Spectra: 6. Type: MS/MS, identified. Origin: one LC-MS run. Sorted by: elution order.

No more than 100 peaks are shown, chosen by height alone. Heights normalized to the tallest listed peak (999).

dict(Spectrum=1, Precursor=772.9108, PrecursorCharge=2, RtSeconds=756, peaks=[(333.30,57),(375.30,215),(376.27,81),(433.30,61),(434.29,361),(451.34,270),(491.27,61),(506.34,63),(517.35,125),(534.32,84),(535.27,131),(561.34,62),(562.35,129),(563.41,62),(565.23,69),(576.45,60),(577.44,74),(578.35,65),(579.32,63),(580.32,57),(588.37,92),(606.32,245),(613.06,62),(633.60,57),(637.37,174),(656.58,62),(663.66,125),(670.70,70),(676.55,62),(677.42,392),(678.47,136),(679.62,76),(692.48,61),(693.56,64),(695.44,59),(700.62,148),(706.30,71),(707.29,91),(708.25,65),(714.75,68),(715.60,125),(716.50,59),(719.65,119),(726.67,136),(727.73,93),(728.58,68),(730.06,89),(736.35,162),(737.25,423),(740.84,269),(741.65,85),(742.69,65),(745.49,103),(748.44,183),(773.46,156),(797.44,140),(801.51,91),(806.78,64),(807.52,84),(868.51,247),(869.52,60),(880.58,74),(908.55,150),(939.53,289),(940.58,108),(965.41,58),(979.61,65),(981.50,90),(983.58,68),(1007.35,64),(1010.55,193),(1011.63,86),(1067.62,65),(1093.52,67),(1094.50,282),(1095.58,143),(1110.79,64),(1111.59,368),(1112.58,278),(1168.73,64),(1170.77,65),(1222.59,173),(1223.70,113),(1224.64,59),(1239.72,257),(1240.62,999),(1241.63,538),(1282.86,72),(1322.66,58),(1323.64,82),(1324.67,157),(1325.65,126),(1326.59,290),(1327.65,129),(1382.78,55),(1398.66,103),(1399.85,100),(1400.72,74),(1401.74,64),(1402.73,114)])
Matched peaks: y1 +K[iTRAQ8plex] (451.34), y3 +GE (637.37), y4 +C[Carbamidomethyl] (797.44), y5 +A (868.51), y6 +A (939.53), y7 +A (1010.55), y8 +T (1111.59), b1 +[iTRAQ8plex]-E (434.29), b2 +T (535.27), b3 +A (606.32), b4 +A (677.42), b5 +A (748.44), b6 +C[Carbamidomethyl] (908.55), b7 +G (965.41), b8 +E (1094.50), y1-H2O (433.30), y2-H2O (562.35), y8-H2O (1093.52), b2-H2O (517.35), b3-H2O (588.37), b4 isotope (678.47), y5 isotope (869.52), y6 isotope (940.58), y7 isotope (1011.63), b8 isotope (1095.58), y8 isotope (1112.58)
Peptide matches:
* [iTRAQ8plex]-ETAAAC[Carbamidomethyl]GEK[iTRAQ8plex] [99%]
Calculated monoisotopic mass: 1543.8126 Da
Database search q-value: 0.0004

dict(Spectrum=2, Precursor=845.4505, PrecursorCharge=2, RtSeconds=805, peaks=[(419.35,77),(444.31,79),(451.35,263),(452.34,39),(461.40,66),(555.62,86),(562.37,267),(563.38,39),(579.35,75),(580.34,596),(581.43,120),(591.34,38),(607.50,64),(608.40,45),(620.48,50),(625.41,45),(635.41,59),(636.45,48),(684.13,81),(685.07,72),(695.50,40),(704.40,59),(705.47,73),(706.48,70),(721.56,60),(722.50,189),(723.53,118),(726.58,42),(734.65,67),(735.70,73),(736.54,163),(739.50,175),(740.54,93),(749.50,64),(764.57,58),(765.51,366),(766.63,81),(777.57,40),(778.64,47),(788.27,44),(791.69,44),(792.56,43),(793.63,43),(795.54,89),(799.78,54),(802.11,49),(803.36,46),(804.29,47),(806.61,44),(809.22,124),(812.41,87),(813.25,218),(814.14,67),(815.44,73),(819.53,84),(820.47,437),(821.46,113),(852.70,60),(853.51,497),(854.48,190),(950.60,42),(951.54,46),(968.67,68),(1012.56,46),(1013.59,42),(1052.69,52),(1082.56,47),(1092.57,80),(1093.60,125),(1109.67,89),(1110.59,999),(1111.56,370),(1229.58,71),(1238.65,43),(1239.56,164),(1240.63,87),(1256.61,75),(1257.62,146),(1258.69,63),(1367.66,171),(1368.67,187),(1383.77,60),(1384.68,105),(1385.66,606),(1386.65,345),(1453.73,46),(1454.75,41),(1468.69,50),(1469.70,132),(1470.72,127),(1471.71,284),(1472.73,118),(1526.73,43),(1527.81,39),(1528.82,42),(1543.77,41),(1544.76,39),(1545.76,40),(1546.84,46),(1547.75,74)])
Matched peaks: y1 +K[iTRAQ8plex] (451.35), y2 +E (580.34), y3 +D (695.50), y5 +GT (853.51), y8 +FND (1229.58), b1 +[iTRAQ8plex]-R (461.40), b2 +F (608.40), b3 +N (722.50), b7 (1110.59), b8 +E (1239.56), y2-H2O (562.37), y6-H2O (950.60), y6-NH3 (951.54), b2-NH3 (591.34), b3-H2O (704.40), b3-NH3 (705.47), b4-H2O (819.53), b4-NH3 (820.47), b7-H2O (1092.57), b7-NH3 (1093.60), y1 isotope (452.34), y2 isotope (581.43), b4-NH3 isotope (821.46), y5 isotope (854.48), b7 isotope (1111.56), b8 isotope (1240.63)
Peptide matches:
* [iTRAQ8plex]-RFNDGTDEK[iTRAQ8plex] [99%]
Calculated monoisotopic mass: 1688.8943 Da
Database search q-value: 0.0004

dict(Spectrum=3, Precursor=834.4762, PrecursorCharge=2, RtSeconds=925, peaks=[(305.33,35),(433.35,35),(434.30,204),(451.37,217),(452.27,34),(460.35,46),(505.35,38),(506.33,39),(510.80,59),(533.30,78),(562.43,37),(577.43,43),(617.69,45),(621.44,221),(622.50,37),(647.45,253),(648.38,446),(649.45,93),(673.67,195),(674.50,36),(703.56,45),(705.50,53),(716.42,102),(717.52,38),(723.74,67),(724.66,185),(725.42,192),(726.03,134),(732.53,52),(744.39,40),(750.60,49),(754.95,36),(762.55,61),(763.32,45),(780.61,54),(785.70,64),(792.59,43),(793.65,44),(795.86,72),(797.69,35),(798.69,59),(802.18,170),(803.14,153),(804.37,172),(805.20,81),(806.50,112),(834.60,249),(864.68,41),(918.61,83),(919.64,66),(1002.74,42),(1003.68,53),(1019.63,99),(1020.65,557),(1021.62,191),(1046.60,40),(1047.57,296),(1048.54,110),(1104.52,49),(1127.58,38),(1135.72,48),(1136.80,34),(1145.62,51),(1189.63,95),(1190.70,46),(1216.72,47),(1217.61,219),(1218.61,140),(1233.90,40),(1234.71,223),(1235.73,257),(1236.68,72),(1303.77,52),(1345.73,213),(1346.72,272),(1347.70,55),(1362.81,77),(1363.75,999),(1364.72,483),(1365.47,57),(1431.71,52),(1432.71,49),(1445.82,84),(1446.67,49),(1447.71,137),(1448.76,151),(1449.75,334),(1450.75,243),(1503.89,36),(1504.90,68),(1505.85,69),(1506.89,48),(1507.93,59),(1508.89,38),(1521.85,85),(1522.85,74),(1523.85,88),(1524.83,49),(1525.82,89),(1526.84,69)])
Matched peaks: y1 +K[iTRAQ8plex] (451.37), y3 +GL (621.44), y4 +E (750.60), y5 +N (864.68), y6 +R (1020.65), y6++ (510.80), y7 +D (1135.72), y8 +V (1234.71), b1 +[iTRAQ8plex]-E (434.30), b2 +V (533.30), b3 +D (648.38), b4 +R (804.37), b5 +N (918.61), b6 +E (1047.57), b7 +G (1104.52), b8 +L (1217.61), y1-H2O (433.35), y4-H2O (732.53), y6-NH3 (1003.68), y8-H2O (1216.72), a2 (505.35), a8 (1189.63), y1 isotope (452.27), y3 isotope (622.50), b3 isotope (649.45), b4 isotope (805.20), y6 isotope (1021.62), b6 isotope (1048.54), y7 isotope (1136.80), b8 isotope (1218.61)
Peptide matches:
* [iTRAQ8plex]-EVDRNEGLK[iTRAQ8plex] [99%]
Calculated monoisotopic mass: 1666.9464 Da
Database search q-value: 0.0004

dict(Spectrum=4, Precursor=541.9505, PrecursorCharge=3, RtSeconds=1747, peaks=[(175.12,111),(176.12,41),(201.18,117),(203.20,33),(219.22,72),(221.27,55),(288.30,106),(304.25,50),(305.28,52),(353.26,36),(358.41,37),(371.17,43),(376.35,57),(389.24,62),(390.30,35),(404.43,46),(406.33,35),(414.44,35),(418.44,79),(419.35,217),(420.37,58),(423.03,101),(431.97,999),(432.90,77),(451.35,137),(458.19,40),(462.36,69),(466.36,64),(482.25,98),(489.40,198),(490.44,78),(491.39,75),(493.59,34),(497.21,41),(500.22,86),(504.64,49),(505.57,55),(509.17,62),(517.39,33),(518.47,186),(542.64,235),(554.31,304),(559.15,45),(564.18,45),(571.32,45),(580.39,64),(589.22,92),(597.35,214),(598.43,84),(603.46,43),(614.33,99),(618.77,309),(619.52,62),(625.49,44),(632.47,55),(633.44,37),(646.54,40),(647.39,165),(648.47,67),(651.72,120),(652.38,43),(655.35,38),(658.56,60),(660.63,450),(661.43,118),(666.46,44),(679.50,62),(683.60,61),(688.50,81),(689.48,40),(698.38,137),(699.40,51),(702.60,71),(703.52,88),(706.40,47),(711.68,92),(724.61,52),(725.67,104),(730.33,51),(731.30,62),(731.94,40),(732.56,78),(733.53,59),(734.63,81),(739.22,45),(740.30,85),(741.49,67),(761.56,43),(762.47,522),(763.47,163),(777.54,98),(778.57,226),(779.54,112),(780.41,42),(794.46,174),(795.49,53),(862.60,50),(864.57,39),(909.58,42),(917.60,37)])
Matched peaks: y1 +R (175.12), y2 +E (304.25), y5 +GPR (614.33), y7++ +FT (431.97), y7+++ (288.30), y8++ +D (489.40), b1 +[iTRAQ8plex]-N (419.35), b2 +V (518.47), b3 +E (647.39), b4 +D (762.47), b5 +F (909.58), b9++ (660.63), b10++ +E (725.67), y5-NH3 (597.35), y6-NH3 (698.38), b1 isotope (420.37), y5-NH3 isotope (598.43), b3 isotope (648.47), y6-NH3 isotope (699.40), b4 isotope (763.47)
Peptide matches:
* [iTRAQ8plex]-NVEDFTGPRER [99%]
Calculated monoisotopic mass: 1622.8319 Da
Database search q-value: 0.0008

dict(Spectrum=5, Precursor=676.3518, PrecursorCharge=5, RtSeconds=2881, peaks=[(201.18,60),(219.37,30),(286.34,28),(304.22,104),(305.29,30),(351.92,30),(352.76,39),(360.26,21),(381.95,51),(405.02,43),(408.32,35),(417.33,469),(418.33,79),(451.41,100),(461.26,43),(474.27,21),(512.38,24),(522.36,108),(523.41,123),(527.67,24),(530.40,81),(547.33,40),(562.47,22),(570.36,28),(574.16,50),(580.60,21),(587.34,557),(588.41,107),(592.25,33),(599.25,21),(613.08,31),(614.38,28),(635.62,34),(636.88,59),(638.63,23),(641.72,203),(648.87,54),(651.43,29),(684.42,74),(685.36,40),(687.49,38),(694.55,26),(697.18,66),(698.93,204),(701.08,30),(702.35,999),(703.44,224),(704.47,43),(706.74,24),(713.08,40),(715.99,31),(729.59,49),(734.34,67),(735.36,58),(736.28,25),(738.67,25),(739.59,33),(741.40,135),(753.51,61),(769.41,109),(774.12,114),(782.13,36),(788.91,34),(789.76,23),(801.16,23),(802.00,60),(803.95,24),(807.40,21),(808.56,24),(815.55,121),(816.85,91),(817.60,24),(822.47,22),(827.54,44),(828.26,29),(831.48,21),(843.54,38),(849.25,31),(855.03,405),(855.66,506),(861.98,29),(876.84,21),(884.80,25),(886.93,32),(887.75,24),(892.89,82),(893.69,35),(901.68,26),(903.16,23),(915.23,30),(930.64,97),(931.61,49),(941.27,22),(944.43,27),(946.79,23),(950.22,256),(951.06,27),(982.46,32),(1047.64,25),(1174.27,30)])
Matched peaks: y2 +ER (304.22), y3 +L (417.33), y4 +I (530.40), y5 +G (587.34), y6 +D (702.35), y7 +I (815.55), y8 +D (930.64), b5 (808.56), b16+++ (774.12), b17+++ +E (816.85), b19+++ +DI (892.89), b21+++ +DG (950.22), y4-H2O (512.38), y6-H2O (684.42), y3 isotope (418.33), y5 isotope (588.41), y6-H2O isotope (685.36), y6 isotope (703.44), y8 isotope (931.61)
Peptide matches:
* [iTRAQ8plex]-HGATHVFASK[iTRAQ8plex]ESEITDEDIDGILER [98%]
Calculated monoisotopic mass: 3376.7360 Da
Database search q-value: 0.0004
Protein: SWI/SNF related, matrix associated, actin dependent regulator of chromatin, subfamily a, member 5 (Smarca5, A0A8I5ZQQ5)

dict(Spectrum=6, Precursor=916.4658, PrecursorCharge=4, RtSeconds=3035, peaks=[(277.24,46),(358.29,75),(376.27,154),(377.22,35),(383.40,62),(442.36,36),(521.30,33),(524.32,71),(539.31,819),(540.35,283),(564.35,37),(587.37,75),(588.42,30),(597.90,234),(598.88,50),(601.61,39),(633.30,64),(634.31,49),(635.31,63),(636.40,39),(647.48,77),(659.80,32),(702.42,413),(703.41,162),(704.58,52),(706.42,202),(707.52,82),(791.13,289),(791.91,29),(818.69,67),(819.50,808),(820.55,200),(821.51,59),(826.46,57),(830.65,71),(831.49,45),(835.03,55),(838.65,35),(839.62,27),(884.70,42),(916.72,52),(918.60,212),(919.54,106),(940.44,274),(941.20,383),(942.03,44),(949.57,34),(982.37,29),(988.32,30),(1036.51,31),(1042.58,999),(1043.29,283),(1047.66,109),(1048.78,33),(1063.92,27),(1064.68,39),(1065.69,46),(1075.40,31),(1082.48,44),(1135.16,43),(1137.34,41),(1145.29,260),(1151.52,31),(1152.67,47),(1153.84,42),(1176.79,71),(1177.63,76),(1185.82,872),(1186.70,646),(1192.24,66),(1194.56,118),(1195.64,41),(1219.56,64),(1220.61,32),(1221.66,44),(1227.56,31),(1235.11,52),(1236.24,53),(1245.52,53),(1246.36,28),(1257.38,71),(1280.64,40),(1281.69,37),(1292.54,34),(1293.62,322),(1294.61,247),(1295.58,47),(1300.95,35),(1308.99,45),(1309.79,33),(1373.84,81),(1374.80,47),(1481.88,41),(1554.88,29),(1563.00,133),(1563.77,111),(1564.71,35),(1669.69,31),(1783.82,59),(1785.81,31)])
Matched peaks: y4 (442.36), y5 +P (539.31), y6 +Y (702.42), y9 +FSQ (1064.68), y11 +ES (1280.64), y15 (1783.82), y17++ +GK[iTRAQ8plex] (1137.34), y18++ +P (1185.82), y18+++ (791.13), y19++ +V (1235.11), b3 +[iTRAQ8plex]-SGD (564.35), b4 +A (635.31), b5 +A (706.42), b6 +I (819.50), b7 +V (918.60), b8 +E (1047.66), b9 +M[Oxidation] (1194.56), b9++ (597.90), b10 +V (1293.62), b13++ +PGK[iTRAQ8plex] (940.44), b17++ (1192.24), b20++ +ESF (1373.84), b23++ +SQY (1563.00), y5-H2O (521.30), y5 isotope (540.35), y6 isotope (703.41), b5 isotope (707.52), b6 isotope (820.55), b7 isotope (919.54), b8 isotope (1048.78), b9 isotope (1195.64), y11 isotope (1281.69), b10 isotope (1294.61)
Peptide matches:
* [iTRAQ8plex]-SGDAAIVEM[Oxidation]VPGK[iTRAQ8plex]PM[Oxidation]C[Carbamidomethyl]VESFSQYPPLGR [99%]
Calculated monoisotopic mass: 3661.8404 Da
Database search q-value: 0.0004

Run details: The sample analysed here came from Rattus rattus. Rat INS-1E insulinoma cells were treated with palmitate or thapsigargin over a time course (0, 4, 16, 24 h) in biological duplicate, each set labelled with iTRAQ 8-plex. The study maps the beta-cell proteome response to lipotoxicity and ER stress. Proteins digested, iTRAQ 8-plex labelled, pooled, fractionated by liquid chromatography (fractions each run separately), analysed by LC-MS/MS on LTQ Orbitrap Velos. Sample conditions: material: INS-1E insulinoma cells; strain: INS-1E. Proteins were cut into peptides with trypsin. MS/MS on LTQ Orbitrap Velos, fragmentation by CID. Expect fragment mass errors of up to 0.5 m/z.